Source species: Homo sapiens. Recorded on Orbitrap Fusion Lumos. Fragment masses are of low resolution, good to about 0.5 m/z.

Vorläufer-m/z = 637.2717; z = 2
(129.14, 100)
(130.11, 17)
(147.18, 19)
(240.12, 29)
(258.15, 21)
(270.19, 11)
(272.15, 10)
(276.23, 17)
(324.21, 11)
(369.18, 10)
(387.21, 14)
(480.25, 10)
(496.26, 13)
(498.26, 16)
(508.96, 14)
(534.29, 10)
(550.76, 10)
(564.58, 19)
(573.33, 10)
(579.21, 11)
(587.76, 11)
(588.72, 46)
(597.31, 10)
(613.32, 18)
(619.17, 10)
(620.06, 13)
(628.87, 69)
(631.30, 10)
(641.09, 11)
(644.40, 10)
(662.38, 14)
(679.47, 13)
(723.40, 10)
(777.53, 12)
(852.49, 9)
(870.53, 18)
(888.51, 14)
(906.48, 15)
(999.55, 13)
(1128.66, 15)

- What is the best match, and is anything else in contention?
  KEEEMET[+79.9663]LGK
Confidence: firm, 99%

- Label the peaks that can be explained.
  [(129.14, "y1-H2O"), (147.18, "y1"), (240.12, "b2-H2O"), (258.15, "b2"), (324.21, "b5^2"), (369.18, "b3-H2O"), (387.21, "b3"), (480.25, "y4-H2O"), (498.26, "y4 or b4-H2O"), (508.96, "y8^2"), (573.33, "y9^2"), (588.72, "prec-H3PO4^2")]

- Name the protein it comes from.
  Probetacellulin (BTC, P35070), residues 154 to 163.

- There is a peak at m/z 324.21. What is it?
  m/z 324.21 is due to b5^2, that is, the first 5 residues (KEEEM), charge 2+.

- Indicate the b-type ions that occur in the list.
  b2, b3 and b5.